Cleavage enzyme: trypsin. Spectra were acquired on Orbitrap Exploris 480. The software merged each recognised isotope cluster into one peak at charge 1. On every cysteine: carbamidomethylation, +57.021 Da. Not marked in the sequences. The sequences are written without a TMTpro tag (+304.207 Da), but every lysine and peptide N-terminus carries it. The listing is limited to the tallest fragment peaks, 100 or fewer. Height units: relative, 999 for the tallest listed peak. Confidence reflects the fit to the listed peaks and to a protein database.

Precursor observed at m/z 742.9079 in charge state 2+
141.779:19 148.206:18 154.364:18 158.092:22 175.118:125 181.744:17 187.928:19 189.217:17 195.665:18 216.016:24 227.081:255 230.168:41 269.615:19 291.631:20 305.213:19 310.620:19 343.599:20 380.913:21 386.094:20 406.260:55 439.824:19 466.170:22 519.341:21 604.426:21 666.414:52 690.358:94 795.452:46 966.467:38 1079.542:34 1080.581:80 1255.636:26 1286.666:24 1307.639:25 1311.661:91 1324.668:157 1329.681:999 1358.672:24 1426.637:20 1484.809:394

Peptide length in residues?
Residue count: 10.

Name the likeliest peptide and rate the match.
{"TLFEVGEMVR": "99%"}

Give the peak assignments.
y(1)-NH3+ 158.092 | y(1)+ 175.118 | cleaved tag 305.213 | b(1)+ 406.260 | b(2)+ 519.341 | b(3)+ 666.414 | y(6)+ 690.358 | b(4)+ 795.452 | y(8)+ 966.467 | y(9)+ 1079.542 | b(7)+ 1080.581 | precursor+ 1484.809